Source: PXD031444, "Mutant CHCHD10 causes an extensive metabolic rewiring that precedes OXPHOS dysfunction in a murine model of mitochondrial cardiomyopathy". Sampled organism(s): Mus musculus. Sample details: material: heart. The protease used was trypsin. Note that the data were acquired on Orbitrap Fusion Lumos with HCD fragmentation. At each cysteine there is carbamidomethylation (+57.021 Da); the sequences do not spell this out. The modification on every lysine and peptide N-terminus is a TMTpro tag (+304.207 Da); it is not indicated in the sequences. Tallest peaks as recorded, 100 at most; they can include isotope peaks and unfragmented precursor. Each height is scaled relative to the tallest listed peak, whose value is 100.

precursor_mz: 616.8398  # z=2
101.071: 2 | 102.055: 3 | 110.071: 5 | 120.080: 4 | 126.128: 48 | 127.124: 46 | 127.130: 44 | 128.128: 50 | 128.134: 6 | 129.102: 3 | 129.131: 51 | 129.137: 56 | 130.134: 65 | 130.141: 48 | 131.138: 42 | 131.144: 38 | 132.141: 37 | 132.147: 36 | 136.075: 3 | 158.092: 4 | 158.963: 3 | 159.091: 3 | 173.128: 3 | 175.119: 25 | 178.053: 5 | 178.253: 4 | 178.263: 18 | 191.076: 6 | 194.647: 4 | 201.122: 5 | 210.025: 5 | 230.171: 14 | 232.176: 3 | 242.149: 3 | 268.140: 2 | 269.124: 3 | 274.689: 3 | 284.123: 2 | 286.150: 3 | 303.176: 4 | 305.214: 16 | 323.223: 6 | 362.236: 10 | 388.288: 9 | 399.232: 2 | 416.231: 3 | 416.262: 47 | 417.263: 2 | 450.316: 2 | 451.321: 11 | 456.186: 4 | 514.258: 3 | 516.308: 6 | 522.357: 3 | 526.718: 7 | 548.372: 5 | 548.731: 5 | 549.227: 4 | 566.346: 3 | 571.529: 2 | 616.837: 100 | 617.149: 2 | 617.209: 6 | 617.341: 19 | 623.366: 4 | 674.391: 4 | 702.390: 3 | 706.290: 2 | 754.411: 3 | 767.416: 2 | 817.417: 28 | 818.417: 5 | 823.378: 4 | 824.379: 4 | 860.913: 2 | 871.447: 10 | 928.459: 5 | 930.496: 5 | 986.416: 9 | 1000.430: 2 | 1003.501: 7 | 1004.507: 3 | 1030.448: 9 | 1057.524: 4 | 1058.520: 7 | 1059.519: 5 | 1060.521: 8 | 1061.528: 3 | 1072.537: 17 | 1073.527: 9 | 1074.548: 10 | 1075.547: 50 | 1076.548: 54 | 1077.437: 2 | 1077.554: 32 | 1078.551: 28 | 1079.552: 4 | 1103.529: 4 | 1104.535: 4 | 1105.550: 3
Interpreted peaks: y1 (175.119), y2 (303.176), y3 (416.262), y7 (871.447), b1 (362.236), b3 (516.308), b4 (702.390), b5 (817.417), b6 (930.496), y1-NH3 (158.092), y2-NH3 (286.150), y3-NH3 (399.232), y4-NH3 (514.258), a4 (674.391), p 2+ (616.837), internal PGWD (456.186), imm(Q) (101.071), imm(W) (159.091), cleaved tag (305.214), reporter ion (126.128), reporter ion (127.124), reporter ion (127.130), reporter ion (128.128), reporter ion (128.134), reporter ion (129.131), reporter ion (129.137), reporter ion (130.134), reporter ion (130.141), reporter ion (131.138), reporter ion (131.144), reporter ion (132.141), reporter ion (132.147), y3 isotope (417.263), p 2+ isotope (617.341), b5 isotope (818.417)
Putative peptide: GPGWDLQR, secure
Modifications: only the fixed ones | Chemical formula: C49[13C]7H86N14[15N]2O15 | Explained intensity: 65% | Bonds covered: 6 of 7 | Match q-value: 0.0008 | Residues whose order the peaks leave open: P2-G3